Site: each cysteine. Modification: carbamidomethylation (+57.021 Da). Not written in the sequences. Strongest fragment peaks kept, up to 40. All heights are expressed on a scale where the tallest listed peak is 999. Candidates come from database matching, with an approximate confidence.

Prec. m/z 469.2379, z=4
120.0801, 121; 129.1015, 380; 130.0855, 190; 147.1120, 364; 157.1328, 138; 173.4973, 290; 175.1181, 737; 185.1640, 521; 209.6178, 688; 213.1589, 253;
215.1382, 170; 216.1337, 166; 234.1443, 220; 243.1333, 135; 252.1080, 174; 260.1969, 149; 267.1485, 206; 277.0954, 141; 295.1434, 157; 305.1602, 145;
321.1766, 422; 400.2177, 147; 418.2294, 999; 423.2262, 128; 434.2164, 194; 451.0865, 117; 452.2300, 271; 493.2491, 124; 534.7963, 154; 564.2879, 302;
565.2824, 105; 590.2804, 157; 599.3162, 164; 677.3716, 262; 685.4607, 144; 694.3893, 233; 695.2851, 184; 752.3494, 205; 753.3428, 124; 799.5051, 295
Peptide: VLSKEFHLNESGDPSSK
P(correct): 99%
Lower-ranked matches: none
Mods: none | Molecular formula: C81H128N22O29 | Calculated monoisotopic mass: 1872.9218 Da | Share of listed intensity explained: 49% | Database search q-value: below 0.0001 | Observed mass: 1872.922 Da | Order taken from the database: V1-L2, S3-N9, G12-D13
Peak identities: 120.0801 [Imm-F] | 129.1015 [y1-H2O] | 130.0855 [y1-NH3] | 147.1120 [y1] | 185.1640 [a2] | 209.6178 [y4++] | 213.1589 [b2] | 216.1337 [y2-H2O] | 234.1443 [y2] | 321.1766 [y3] | 400.2177 [y4-H2O] | 418.2294 [y4] | 534.7963 [b9++] | 590.2804 [y6] | 599.3162 [b10++]
Looks chimeric with: HNIQALLK (2+), giving 252.1080 [b2] | 260.1969 [y2] | 493.2491 [b4] | 564.2879 [b5] | 677.3716 [b6] | 685.4607 [y6] | 799.5051 [y7]

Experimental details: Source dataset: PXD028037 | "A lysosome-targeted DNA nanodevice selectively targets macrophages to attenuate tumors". The sample under study is from Mus musculus. Enzyme: trypsin. Peptides were fragmented with HCD and the spectra were recorded on Orbitrap Fusion Lumos.